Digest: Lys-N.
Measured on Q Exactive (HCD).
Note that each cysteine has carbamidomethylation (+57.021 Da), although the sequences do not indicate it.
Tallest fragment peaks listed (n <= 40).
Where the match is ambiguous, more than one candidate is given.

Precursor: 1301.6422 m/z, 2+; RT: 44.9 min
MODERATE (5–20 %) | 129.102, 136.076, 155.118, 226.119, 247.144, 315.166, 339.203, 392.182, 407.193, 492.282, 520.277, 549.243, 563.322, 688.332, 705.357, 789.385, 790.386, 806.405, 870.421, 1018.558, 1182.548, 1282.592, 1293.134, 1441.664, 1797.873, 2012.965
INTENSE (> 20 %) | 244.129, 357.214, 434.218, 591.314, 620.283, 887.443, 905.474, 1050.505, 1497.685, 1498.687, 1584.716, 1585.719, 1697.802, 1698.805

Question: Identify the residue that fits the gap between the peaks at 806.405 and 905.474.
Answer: Difference 99.069, in line with valine (V) (residue mass 99.068).

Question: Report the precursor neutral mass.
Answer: Neutral mass = 2 × (m/z − 1.00728) = 2601.270 Da.

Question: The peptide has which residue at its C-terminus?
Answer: The residue is glutamine (Q).

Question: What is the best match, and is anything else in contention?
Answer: KDLYANTVLSGGTTMYPGIADRMQ
Assignment confidence: 0.99
Alternative assignments: none

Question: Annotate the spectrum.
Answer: 887.443 is y8; 434.218 is y3; 1585.719 is y15 13C; 1698.805 is b16-NH3; 244.129 is b2; 1498.687 is y14 13C; 1584.716 is y15; 620.283 is y5; 591.314 is b5; 1697.802 is y16; 1050.505 is y9; 905.474 is b8; 357.214 is b3; 1497.685 is y14; 520.277 is b4; 315.166 is internal-NTV; 136.076 is imm Y; 226.119 is b2-H2O; 1018.558 is b9; 339.203 is b3-H2O; 790.386 is y7; 870.421 is y8-NH3; 492.282 is a4; 392.182 is internal-DLY; 705.357 is b6; 688.332 is b6-NH3; 1293.134 is p-NH3++; 806.405 is b7; 789.385 is b7-NH3; 563.322 is a5; 549.243 is y4; 1282.592 is y11